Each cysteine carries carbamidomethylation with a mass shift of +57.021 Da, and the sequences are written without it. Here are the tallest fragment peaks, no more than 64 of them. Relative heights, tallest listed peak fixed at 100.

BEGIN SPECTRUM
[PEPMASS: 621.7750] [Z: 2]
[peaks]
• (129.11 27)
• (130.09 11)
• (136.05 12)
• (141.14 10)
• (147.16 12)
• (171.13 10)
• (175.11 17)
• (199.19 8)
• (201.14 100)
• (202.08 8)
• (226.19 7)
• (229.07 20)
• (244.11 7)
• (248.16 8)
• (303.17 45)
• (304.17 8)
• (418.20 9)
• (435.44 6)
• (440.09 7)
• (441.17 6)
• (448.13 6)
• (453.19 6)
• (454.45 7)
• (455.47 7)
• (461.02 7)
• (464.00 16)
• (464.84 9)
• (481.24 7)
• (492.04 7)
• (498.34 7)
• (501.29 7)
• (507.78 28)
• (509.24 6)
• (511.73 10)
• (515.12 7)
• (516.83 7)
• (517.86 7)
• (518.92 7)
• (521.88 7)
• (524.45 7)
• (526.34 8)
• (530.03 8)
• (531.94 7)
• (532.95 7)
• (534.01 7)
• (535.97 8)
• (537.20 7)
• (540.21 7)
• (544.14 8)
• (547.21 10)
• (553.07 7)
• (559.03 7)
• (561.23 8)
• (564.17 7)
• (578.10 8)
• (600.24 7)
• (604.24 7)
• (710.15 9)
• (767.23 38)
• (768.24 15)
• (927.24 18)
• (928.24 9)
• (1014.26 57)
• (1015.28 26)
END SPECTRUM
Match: DISCGYEDKR, probability 99%
PTMs: only the fixed ones; Elemental formula: C50H79N15O20S; Calculated mass: 1241.5347 Da; Measured neutral mass: 1241.535 Da; Stretches of unproven order: none
Peak annotations: 201.14 a2, 1014.26 y8, 303.17 y2, 767.23 y6, 507.78 y8(2+), 1015.28 y8+i, 229.07 b2, 927.24 y7, 175.11 y1, 464.00 y7(2+), 768.24 y6+i, 136.05 imm(Y), 547.21 y4, 710.15 y5, 928.24 y7+i, 418.20 y3, 564.17 y9(2+), 532.95 b5, 515.12 b5-H2O, 448.13 a4

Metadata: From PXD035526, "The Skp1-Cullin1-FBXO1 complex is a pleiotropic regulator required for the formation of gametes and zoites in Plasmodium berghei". Sample source (organism): Plasmodium berghei anka. Formaldehyde-fixed parasites lysed in RIPA, anti-HA magnetic bead immunoprecipitation, on-bead urea reduction/alkylation and trypsin digestion, C18 desalting; nanoLC-ESI-MS/MS DDA on Q Exactive Plus or Orbitrap Fusion Lumos, 90 min C18 gradient. Experimental condition: strain: ANKA; extract: anti-HA co-immunoprecipitation. The fragment scans are low resolution (about ±0.5 m/z).